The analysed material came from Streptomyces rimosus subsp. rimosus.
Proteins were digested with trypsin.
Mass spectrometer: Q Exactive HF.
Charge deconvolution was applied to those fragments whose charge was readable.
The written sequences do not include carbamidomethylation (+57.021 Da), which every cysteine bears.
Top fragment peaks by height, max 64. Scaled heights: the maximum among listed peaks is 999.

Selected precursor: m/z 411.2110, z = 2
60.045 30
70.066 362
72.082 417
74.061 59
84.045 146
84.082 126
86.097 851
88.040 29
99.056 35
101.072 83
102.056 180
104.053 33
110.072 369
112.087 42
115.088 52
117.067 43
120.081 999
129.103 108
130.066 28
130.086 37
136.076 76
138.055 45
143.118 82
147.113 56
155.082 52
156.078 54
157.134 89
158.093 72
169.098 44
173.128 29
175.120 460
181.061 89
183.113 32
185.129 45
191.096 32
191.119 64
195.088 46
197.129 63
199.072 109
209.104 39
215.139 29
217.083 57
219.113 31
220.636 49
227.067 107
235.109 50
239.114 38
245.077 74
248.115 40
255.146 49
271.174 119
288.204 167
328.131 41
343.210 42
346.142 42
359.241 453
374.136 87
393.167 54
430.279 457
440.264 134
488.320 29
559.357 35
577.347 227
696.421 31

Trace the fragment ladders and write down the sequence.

The precursor has m/z 411.2110 and charge 2+, which gives a neutral mass of 820.407 Da.

y ions read from the C-terminal end; the starting point is water plus a proton (19.018):
y1 175.120: +156.102 = R
y2 288.204: +113.084 = L/I
y3 359.241: +71.037 = A
y4 430.279: +71.038 = A
y5 577.347: +147.068 = F
MH+ exceeds the last y ion by 244.07, corresponding to a gap that fits D + E (order open)

That gives [244.07 Da]FAALR; these steps do not settle the rest. Each L may be isoleucine.

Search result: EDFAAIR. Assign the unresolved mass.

ED weighs 244.070, for the gap of 244.07.
Calculated mass 820.408 Da; observed 820.407 Da.

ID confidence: 0.98
Peak labels:
84.05	immonium E-H2O
86.10	immonium L/I
88.04	immonium D
102.06	a1
112.09	immonium R-NH3
120.08	immonium F
157.13	internal AI-CO
158.09	y1-NH3
175.12	y1
185.13	internal AI
191.12	internal FA-CO
217.08	a2
219.11	internal FA
227.07	b2-H2O
245.08	b2
271.17	y2-NH3
288.20	y2
359.24	y3
374.14	b3-H2O
430.28	y4
577.35	y5